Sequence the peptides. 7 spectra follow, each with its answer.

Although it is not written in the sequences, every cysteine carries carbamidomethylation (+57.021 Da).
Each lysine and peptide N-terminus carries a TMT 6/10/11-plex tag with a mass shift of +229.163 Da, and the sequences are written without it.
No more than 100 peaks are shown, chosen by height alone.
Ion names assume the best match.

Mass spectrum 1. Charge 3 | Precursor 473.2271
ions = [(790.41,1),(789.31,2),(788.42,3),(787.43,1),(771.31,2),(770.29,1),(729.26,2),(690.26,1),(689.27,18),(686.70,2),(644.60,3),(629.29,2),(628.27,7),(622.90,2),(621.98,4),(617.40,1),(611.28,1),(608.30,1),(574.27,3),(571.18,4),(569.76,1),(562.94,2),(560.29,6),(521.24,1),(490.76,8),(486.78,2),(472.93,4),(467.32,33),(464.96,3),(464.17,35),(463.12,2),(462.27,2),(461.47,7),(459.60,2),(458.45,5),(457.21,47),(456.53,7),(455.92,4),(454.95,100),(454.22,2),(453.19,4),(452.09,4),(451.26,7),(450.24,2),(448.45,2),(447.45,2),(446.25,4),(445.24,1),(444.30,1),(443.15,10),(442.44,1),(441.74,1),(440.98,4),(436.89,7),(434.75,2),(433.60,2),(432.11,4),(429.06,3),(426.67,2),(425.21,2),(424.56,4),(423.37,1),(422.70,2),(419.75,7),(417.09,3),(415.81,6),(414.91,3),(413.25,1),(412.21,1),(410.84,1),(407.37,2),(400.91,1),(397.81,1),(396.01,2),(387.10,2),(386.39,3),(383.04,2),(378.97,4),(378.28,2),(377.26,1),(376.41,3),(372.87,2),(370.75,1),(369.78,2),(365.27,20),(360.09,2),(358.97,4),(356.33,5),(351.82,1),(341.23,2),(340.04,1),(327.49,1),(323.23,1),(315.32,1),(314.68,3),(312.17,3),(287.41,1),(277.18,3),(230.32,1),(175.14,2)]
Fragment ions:
- y1 +R, 175.14
- y2 +H, 312.17
- y3 +M, 443.15
- y4 +Q, 571.18
- y5 +G, 628.27
- y6^2+ +T, 365.27
- b2 +SE, 446.25
- b3 +Q, 574.27
- b4 +D, 689.27
- parent-H2O^3+, 467.32
- y3 isotope, 444.30
- y5 isotope, 629.29
- b4 isotope, 690.26
Plausible peptides:
1. SEQDTGQMHR [0.99]
Molecular formula: C53[13C]4H93N18[15N]O21S; Order not shown by the fragments: S1-E2

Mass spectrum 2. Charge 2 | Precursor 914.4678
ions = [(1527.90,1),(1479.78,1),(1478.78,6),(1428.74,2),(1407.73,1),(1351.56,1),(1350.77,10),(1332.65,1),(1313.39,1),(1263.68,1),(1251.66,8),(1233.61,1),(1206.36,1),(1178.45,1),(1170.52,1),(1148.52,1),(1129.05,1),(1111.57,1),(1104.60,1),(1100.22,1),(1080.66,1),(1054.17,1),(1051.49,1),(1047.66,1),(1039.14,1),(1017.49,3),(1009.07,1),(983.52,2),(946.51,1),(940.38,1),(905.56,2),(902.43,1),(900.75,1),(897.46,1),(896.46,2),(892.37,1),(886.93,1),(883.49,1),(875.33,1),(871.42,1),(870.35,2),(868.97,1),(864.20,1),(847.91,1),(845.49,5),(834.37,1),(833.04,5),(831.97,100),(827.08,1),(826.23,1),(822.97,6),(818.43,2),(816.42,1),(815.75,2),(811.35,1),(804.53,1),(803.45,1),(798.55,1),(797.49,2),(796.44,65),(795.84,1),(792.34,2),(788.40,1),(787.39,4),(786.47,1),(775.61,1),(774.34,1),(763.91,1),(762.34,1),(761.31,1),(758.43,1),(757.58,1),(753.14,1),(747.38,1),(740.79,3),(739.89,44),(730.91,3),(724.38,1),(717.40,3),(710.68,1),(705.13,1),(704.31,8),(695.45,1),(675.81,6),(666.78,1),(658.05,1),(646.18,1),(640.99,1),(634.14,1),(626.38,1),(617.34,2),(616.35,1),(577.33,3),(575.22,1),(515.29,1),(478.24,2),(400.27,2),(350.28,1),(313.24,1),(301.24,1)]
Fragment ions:
- y6, 577.33
- y10, 983.52
- b5, 717.40
- b7 +GA, 845.49
- b9 +GD, 1017.49
- b11 +SF, 1251.66
- b12 +V, 1350.77
- b14 +GA, 1478.78
- b14 isotope, 1479.78
Plausible peptides:
1. AVDTTGAGDSFVGALAF [0.90]
Molecular formula: C79[13C]4H127N18[15N]O27; Order not shown by the fragments: A1-T5, G6-A7, G8-D9, S10-F11, G13-A14, L15-F17

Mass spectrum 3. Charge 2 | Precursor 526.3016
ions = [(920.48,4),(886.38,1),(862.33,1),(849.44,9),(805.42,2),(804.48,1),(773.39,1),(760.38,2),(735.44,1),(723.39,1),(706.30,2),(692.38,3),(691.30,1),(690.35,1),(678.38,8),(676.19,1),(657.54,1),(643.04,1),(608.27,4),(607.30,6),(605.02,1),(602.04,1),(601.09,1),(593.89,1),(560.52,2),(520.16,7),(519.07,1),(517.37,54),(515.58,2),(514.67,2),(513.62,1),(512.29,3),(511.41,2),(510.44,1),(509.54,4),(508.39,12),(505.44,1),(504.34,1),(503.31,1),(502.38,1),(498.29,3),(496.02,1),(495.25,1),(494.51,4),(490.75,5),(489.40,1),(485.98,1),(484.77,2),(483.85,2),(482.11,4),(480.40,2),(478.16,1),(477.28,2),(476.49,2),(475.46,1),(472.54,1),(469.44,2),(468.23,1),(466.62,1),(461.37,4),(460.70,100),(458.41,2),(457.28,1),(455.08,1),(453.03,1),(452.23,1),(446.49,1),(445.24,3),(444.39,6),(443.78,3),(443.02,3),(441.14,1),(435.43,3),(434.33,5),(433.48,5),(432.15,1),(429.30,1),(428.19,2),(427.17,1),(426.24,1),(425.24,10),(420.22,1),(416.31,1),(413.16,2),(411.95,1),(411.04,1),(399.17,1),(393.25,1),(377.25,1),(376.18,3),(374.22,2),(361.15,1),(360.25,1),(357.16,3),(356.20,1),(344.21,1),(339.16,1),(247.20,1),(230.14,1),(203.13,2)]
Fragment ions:
- b2 +TI, 444.39
- b3 +Y, 607.30
- b4 +A, 678.38
- b6 +GN, 849.44
- b7 +A, 920.48
- y4-NH3, 357.16
- parent-H2O^2+, 517.37
Plausible peptides:
1. TIYAGNAL [0.99]
Molecular formula: C45[13C]4H79N10[15N]O14; Order not shown by the fragments: T1-I2, G5-N6

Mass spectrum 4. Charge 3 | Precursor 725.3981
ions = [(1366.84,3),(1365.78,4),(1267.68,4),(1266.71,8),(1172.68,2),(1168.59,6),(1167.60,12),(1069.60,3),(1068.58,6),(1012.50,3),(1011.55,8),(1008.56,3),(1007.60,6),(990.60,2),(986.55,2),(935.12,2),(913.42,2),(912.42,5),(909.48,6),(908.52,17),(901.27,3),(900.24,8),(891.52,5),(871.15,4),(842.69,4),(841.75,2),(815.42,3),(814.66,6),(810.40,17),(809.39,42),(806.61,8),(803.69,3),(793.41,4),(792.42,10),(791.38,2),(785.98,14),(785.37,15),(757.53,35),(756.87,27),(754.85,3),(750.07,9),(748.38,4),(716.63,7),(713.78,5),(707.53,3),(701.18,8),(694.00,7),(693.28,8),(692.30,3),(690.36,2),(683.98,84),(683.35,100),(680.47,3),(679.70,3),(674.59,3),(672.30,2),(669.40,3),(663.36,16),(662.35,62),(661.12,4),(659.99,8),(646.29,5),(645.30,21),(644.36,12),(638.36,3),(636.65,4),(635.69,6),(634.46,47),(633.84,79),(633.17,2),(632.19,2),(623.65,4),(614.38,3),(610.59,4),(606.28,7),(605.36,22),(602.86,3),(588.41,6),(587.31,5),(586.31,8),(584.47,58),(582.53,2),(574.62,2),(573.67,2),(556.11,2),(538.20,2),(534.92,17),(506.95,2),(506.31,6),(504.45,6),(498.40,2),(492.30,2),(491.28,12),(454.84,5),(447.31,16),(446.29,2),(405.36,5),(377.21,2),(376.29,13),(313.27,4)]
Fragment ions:
- y1 +K, 376.29
- y2 +D, 491.28
- y3 +N, 605.36
- y4 +G, 662.35
- y5 +F, 809.39
- y6 +V, 908.52
- y7 +V, 1007.60
- b3 +NLE, 586.31
- b6 +PDN, 912.42
- b7 +V, 1011.55
- b8 +G, 1068.58
- b8^2+, 534.92
- b9 +V, 1167.60
- b9^2+, 584.47
- b10 +V, 1266.71
- b10^2+, 633.84
- b11 +V, 1365.78
- b12^2+ +F, 756.87
- b13^2+ +G, 785.37
- y4-H2O, 644.36
- y4-NH3, 645.30
- y5-H2O, 791.38
- y5-NH3, 792.42
- b4 or b11^2+, 683.35
- y1 isotope, 377.21
- y2 isotope, 492.30
- y3 isotope, 606.28
- y4-NH3 isotope, 646.29
- y4 isotope, 663.36
- y5-NH3 isotope, 793.41
- y5 isotope, 810.40
- y6 isotope, 909.48
- b6 isotope, 913.42
- y7 isotope, 1008.56
- b7 isotope, 1012.50
- b8 isotope, 1069.60
- b9 isotope, 1168.59
- b10 isotope, 1267.68
- b11 isotope, 1366.84
Plausible peptides:
1. NLEPDNVGVVVFGNDK [0.99]
Molecular formula: C91[13C]8H158N22[15N]2O30; Order not shown by the fragments: N1-E3, P4-N6

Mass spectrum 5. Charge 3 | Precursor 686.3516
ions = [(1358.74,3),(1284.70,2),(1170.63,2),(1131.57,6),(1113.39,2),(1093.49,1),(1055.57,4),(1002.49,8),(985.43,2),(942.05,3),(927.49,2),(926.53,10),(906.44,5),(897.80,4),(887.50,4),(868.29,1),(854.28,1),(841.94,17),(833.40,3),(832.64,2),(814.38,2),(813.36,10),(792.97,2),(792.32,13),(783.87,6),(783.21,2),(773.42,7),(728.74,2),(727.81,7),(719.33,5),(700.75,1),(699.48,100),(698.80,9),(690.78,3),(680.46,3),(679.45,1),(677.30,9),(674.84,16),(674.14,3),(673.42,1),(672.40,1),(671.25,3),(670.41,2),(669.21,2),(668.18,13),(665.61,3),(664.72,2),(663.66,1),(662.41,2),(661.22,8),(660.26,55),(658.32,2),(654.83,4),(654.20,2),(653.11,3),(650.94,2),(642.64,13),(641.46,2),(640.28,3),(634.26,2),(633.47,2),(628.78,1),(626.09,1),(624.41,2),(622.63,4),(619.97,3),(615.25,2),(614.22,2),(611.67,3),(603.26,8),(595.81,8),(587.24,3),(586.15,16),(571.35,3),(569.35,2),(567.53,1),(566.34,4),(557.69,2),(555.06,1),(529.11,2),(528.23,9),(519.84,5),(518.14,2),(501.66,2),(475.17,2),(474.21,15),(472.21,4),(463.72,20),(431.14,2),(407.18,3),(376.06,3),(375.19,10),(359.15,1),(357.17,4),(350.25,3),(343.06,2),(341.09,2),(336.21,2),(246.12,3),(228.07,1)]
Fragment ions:
- y2 +AR, 246.12
- y3 +E, 375.19
- y4 +V, 474.21
- y5 +E, 603.26
- y6 +G, 660.26
- y7 +L, 773.42
- y8 +N, 887.50
- y9 +N[+0.9840], 1002.49
- y9^2+, 501.66
- y10 +E, 1131.57
- y10^2+, 566.34
- y12 +NL, 1358.74
- b2 +NQ, 472.21
- b5 +NIN, 813.36
- b6 +L, 926.53
- b6^2+, 463.72
- b7 +E, 1055.57
- b7^2+, 528.23
- b8 +N[+0.9840], 1170.63
- b9^2+ +N, 642.64
- b12^2+ +LGE, 792.32
- b13^2+ +V, 841.94
- b14^2+ +E, 906.44
- b15^2+ +A, 942.05
- y3-H2O, 357.17
- b3-NH3, 569.35
- b3 or b8^2+, 586.15
- b10^2+ or b4, 699.48
- y3 isotope, 376.06
- y4 isotope, 475.17
- y6 isotope, 661.22
- b5 isotope, 814.38
- b6 isotope, 927.49
Plausible peptides:
1. NQNINLEN[+0.9840]NLGEVEAR [0.95]
Molecular formula: C82[13C]4H142N25[15N]O32; Order not shown by the fragments: N1-Q2, N3-I4

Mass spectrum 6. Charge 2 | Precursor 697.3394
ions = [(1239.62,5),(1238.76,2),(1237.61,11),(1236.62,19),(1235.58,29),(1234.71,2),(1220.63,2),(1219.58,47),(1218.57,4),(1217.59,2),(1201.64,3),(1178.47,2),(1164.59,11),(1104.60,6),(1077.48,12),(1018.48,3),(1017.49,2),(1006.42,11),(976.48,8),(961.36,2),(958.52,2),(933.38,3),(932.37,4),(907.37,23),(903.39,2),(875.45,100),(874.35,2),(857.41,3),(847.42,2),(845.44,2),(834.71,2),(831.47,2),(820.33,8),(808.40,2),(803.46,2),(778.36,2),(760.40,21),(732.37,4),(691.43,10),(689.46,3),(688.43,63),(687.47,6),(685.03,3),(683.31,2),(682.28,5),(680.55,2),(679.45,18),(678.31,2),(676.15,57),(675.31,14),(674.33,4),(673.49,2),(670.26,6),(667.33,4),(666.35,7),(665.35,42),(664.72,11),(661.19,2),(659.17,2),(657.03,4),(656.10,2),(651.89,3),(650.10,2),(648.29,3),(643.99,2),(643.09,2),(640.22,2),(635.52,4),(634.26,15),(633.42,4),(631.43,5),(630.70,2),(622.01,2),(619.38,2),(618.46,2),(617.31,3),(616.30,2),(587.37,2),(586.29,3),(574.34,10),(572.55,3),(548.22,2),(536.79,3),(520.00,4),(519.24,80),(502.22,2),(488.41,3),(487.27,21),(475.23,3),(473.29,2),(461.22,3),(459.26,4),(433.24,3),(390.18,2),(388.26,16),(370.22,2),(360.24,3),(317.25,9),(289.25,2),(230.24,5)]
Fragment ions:
- y4, 519.24
- y5 +D, 634.26
- y7 +GE, 820.33
- y8 +S, 907.37
- y9 +V, 1006.42
- y10 +A, 1077.48
- b1 +S, 317.25
- b2 +A, 388.26
- b3 +V, 487.27
- b4 +S, 574.34
- b5 +G, 631.43
- b6 +E, 760.40
- b7 +D, 875.45
- b8 +T, 976.48
- b9 +Q, 1104.60
- b10 +D, 1219.58
- y4-NH3, 502.22
- y5-NH3, 617.31
- b7-H2O, 857.41
- b10-H2O, 1201.64
- a1, 289.25
- a2, 360.24
- a3, 459.26
- a6, 732.37
- parent-H2O^2+, 688.43
- b3 isotope, 488.41
- y5-NH3 isotope, 618.46
- b10 isotope, 1220.63
Plausible peptides:
1. SAVSGEDTQDR [0.99]
Molecular formula: C52[13C]4H93N16[15N]O24; Order not shown by the fragments: none

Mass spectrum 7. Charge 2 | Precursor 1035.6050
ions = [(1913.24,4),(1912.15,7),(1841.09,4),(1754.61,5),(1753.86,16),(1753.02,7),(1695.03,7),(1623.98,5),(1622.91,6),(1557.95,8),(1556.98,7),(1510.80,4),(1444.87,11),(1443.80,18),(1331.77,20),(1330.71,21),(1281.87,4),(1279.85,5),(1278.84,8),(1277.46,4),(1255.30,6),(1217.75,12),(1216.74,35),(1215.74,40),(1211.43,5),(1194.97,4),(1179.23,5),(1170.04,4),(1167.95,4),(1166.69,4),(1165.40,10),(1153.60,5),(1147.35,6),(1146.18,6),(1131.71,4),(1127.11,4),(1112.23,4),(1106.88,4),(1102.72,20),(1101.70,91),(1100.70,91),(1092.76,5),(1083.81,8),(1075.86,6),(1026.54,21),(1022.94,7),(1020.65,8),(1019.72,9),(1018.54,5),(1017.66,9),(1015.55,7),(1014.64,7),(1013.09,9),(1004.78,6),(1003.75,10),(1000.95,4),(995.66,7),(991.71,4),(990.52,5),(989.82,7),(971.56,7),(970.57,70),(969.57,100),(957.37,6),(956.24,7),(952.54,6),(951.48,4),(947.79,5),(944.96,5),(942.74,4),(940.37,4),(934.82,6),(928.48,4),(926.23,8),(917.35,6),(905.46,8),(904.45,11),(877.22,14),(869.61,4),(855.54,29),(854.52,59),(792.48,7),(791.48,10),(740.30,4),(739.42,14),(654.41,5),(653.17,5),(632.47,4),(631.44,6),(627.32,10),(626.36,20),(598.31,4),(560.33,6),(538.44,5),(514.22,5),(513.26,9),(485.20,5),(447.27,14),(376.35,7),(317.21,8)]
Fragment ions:
- y1 +K, 376.35
- y2 +A, 447.27
- y3 +I, 560.33
- y4 +A, 631.44
- y5 +C, 791.48
- y6 +L, 904.45
- y7 +V, 1003.75
- y8 +P, 1100.70
- y9 +D, 1215.74
- y10 +D, 1330.71
- y11 +L, 1443.80
- y12 +L, 1556.98
- y14 +PV, 1753.02
- y14^2+, 877.22
- b1 +S, 317.21
- b3 +PV, 513.26
- b4 +L, 626.36
- b5 +L, 739.42
- b6 +D, 854.52
- b7 +D, 969.57
- b10 +PVL, 1278.84
- b13 +CAI, 1622.91
- b7-H2O, 951.48
- a4, 598.31
- b4 isotope, 627.32
- b5 isotope, 740.30
- b6 isotope, 855.54
- y6 isotope, 905.46
- b7 isotope, 970.57
- y7 isotope, 1004.78
- y9 isotope, 1216.74
- b10 isotope, 1279.85
- y10 isotope, 1331.77
- y11 isotope, 1444.87
- y12 isotope, 1557.95
- b13 isotope, 1623.98
Plausible peptides:
1. SPVLLDDPVLCAIAK at M+1 [0.99]
Molecular formula: C88[13C]8H163N19[15N]2O26S; Order not shown by the fragments: P2-V3

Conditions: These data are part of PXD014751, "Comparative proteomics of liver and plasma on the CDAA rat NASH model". The sample was sourced from Rattus norvegicus. Sample details: strain: Han Wistar (RjHan:WI); time: 12 weeks on diet; diet: CDAA and CSAA animals mixed in one TMT plex. The sample was digested using trypsin. Recorded with CID fragmentation (instrument: Orbitrap Fusion Lumos). MS2 resolution: low (0.5 m/z tolerance).